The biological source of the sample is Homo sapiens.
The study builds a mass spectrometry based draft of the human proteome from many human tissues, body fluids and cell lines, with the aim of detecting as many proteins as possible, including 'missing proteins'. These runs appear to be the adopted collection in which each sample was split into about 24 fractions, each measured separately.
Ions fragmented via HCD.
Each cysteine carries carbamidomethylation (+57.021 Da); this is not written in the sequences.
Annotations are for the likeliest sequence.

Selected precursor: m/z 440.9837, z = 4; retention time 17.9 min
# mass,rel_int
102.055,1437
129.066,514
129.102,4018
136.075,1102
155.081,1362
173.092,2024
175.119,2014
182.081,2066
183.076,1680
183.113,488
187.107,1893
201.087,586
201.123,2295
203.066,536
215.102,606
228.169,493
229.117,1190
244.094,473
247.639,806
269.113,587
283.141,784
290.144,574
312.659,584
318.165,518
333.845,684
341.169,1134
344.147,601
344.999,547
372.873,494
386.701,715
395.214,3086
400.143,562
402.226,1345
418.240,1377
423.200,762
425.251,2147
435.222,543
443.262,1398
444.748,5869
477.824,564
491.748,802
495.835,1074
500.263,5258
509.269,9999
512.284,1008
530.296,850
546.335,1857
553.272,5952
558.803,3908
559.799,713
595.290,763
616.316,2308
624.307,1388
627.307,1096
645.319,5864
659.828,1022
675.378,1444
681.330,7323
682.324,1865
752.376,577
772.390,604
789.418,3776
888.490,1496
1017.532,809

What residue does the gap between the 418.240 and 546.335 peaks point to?
The spacing of 128.095 matches lysine (K), whose residue mass is 128.095.

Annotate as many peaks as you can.
y1+ +R = 175.119, y2+ +D = 290.144, y3+ +K = 418.240, y4+ +K = 546.335, y5+ +E = 675.378, y6+ +N = 789.418, y6++ = 395.214, y7+ +V = 888.490, y7++ = 444.748, y8+ +E = 1017.532, y8++ = 509.269, y9++ +V = 558.803, y9+++ = 372.873, y10++ +D = 616.316, y11++ +S = 659.828, b2+ +KV = 228.169, b5+ +GGT = 443.262, b6+ +S = 530.296, b7+ +D = 645.319, y6-NH3+ = 772.390, y6-NH3++ = 386.701, y8-H2O++ = 500.263, b5-H2O+ = 425.251, b6-H2O+ = 512.284, b7-H2O+ = 627.307, internal DV-CO = 187.107, internal VE-CO = 201.123, internal SD = 203.066, internal DV = 215.102, internal VE = 229.117, internal NE = 244.094, internal DVE = 344.147, imm(E) = 102.055

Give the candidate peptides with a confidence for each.
KVGGTSDVEVNEKKDR [very strong, 99%]

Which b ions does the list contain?
b2, b5, b6 and b7.